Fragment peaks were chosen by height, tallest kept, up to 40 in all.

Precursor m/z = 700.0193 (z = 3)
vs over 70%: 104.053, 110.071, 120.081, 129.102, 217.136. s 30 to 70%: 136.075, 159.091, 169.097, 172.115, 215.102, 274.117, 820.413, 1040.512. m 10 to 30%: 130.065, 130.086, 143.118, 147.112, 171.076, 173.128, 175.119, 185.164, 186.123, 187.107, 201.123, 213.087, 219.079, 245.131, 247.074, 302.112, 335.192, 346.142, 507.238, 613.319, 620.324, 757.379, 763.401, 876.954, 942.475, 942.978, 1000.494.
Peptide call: VDMIDWLGKPWHLGDSTK (0.99)
Modified residues: none
Calculated monoisotopic mass: 2097.0353 Da
Precursor error: +0.3 ppm
Cleavages seen: 10 of 17
Protein match: Phosphoenolpyruvate carboxykinase [GTP] (bma-pck-1, A0A0J9XT10)
Location: 452-469
Organism: Brugia malayi
Measured neutral mass: 2097.036 Da
Marked peaks:
147.112 → y_1
335.192 → y_3
507.238 → y_5
620.324 → y_6
757.379 → y_7
1040.512 → y_9
613.319 → y_11(2+)
820.413 → y_14(2+)
876.954 → y_15(2+)
942.475 → y_16(2+)
215.102 → b_2
346.142 → b_3
129.102 → y_1-H2O
130.086 → y_1-NH3
187.107 → a_2
186.123 → int GK
217.136 → int MI-CO
219.079 → int DM-CO
245.131 → int MI
247.074 → int DM
274.117 → int DW-CO
302.112 → int DW
104.053 → M immonium
110.071 → H immonium
159.091 → W immonium
942.978 → y_16(2+) M+1

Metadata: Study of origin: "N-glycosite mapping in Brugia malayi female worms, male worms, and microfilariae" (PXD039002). The sample analysed here came from Brugia malayi. Worm lysis in SDS/DTT, FASP trypsin digestion, optional Fbs1-GYR N-glycopeptide enrichment, PNGase F deglycosylation in 18O water; nanoLC C18 (Aurora 25 cm) 180 min gradient, Q Exactive, top-10 stepped-energy HCD, technical triplicates. Conditions of this sample: material: microfilariae; time: microfilariae; treatment: PNGase F deglycosylation in 18O water; extract: total tryptic peptides (no enrichment). Enzymatic digestion was performed using trypsin. The measurements used Q Exactive as the mass spectrometer and HCD for fragmentation.